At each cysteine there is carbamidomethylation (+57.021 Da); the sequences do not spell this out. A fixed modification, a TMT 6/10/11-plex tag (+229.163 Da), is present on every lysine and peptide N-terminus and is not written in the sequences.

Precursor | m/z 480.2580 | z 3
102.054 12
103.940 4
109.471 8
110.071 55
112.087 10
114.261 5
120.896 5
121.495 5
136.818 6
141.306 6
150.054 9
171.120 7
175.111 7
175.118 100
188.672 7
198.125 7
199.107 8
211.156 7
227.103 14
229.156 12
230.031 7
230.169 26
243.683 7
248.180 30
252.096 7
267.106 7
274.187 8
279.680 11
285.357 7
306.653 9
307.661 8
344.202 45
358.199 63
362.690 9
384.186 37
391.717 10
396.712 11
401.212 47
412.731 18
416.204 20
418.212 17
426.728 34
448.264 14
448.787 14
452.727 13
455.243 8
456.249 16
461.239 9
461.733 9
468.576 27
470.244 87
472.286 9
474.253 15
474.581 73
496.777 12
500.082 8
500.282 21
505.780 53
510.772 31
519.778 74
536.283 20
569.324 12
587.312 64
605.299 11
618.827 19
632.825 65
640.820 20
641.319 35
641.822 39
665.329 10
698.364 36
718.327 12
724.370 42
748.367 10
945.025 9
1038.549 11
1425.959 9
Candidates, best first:
#1 AREEHSVPER, confident
Chemical formula: C57[13C]4H100N19[15N]O20 | Precursor error: -0.4 ppm | Share of listed intensity explained: 61% | Bonds covered: 6 of 9 | Protein: Inter-alpha-trypsin inhibitor heavy chain H3 (ITIH3, A0ABI8ADJ3) | Protein's organism: Felis catus | Neutral mass: 1437.752 Da | Order taken from the database: A1-R2, P8-E9
Annotation: immonium E = 102.054, immonium H = 110.071, immonium R-NH3 = 112.087, y1 = 175.118, int PE-CO = 199.107, int PE = 227.103, b2^2 = 229.156, intact tag = 230.169, int EH = 267.106, b4^2 = 358.199, y6^2 = 362.690, y3-NH3 = 384.186, y3 = 401.212, b5-NH3^2 = 418.212, b5^2 = 426.728, b6-H2O^2 = 461.239, b6-NH3^2 = 461.733, b6^2 = 470.244, p-H2O^3 = 474.253, p-NH3^3 = 474.581, y4 = 500.282, b7-H2O^2 = 510.772, b7^2 = 519.778, b3-NH3 = 569.324, y5 = 587.312, b9^2 = 632.825, b4-NH3 = 698.364, y6 = 724.370, b7 = 1038.549

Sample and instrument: Sample organism: Felis catus. Experimental condition: material: kidney cortex. Protein digestion was performed with trypsin. The mass spectrometer was Orbitrap Fusion Lumos.